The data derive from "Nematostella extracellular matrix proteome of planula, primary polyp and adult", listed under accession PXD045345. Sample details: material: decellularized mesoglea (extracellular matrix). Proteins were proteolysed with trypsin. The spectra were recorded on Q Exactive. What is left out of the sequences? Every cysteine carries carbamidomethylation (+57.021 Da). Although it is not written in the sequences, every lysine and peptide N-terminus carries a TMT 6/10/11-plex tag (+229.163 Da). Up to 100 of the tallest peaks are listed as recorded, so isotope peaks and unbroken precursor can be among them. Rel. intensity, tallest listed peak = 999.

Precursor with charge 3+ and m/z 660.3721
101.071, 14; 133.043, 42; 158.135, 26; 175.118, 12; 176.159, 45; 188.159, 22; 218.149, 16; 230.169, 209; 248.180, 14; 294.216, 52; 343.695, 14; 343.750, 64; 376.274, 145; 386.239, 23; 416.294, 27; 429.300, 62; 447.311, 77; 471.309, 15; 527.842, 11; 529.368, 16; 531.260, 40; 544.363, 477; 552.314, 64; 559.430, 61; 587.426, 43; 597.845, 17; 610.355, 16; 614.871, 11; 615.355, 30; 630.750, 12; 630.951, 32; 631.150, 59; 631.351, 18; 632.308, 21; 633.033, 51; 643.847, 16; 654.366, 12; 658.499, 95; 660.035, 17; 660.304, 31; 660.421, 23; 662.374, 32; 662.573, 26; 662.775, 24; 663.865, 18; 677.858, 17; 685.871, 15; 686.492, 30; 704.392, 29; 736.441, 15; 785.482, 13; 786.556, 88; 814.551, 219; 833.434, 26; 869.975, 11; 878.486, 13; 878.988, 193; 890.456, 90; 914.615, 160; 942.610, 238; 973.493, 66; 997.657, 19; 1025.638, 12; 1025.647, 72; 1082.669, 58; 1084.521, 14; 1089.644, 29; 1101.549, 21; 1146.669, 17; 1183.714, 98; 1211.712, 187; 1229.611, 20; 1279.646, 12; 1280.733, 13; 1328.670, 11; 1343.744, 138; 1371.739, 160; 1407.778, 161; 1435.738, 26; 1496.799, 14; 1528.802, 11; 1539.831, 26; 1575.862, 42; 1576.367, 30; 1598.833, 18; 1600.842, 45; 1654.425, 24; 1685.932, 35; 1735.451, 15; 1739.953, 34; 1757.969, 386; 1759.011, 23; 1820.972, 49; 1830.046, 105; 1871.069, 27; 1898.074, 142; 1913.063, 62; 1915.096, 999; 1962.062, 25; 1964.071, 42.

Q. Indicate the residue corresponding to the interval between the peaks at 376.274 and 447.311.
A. Between the peaks lies a gap of 71.037, matching alanine (A), for which the residue mass is 71.037.

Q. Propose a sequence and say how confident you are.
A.
#1 KVQQM(ox)GECPAK (near certain)

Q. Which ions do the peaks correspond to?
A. 101.071 is immonium Q, 133.043 is immonium C(cam), 230.169 is cleaved tag, 294.216 is b1^2, 343.750 is b2^2, 376.274 is y1, 429.300 is y2-H2O, 447.311 is y2, 544.363 is y3, 559.430 is a1, 587.426 is b1, 654.366 is parent-H2O^3, 658.499 is a2, 686.492 is b2, 704.392 is y4, 786.556 is a3, 814.551 is b3, 833.434 is y5, 890.456 is y6, 914.615 is a4, 942.610 is b4, 973.493 is y7-CH4SO, 1025.647 is b5-CH4SO, 1082.669 is b6-CH4SO, 1089.644 is b5, 1101.549 is y8-CH4SO, 1146.669 is b6, 1211.712 is b7-CH4SO, 1229.611 is y9-CH4SO, 1328.670 is y10-CH4SO, 1371.739 is b8-CH4SO, 1435.738 is b8, 1539.831 is b10-CH4SO

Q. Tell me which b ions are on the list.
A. b1, b2, b3, b4, b5, b6 and b8.

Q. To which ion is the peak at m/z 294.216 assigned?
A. What appears at m/z 294.216 is b1^2, namely the first residue (K), charge 2+.